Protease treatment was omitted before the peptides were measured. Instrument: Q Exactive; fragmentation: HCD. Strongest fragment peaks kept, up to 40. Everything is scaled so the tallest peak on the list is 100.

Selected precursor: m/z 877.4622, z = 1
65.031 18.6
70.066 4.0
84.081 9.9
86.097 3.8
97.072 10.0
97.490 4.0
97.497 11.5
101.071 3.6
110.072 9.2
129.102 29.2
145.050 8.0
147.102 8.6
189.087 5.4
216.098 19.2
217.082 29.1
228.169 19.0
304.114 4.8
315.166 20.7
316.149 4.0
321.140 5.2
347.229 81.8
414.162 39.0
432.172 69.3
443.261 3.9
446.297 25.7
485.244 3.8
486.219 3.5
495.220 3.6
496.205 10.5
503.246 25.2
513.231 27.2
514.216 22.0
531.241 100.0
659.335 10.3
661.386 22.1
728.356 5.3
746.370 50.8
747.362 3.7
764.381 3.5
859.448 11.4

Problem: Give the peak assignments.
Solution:
347.229: y3 +KSL
446.297: y4 +V
661.386: y6 +SQ
217.082: b2 +SE
304.114: b3 +S
432.172: b4 +Q
531.241: b5 +V
659.335: b6 +K
746.370: b7 +S
414.162: b4-H2O
513.231: b5-H2O
514.216: b5-NH3
728.356: b7-H2O
189.087: a2
503.246: a5
859.448: parent-H2O
216.098: int SQ
228.169: int VK
315.166: int SQV
443.261: int SQVK
84.081: Imm-K-NH3
86.097: Imm-L/I
101.071: Imm-Q

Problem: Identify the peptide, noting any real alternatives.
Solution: SESQVKSL
Probability correct: 99%

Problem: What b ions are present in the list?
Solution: b2, b3, b4, b5, b6 and b7.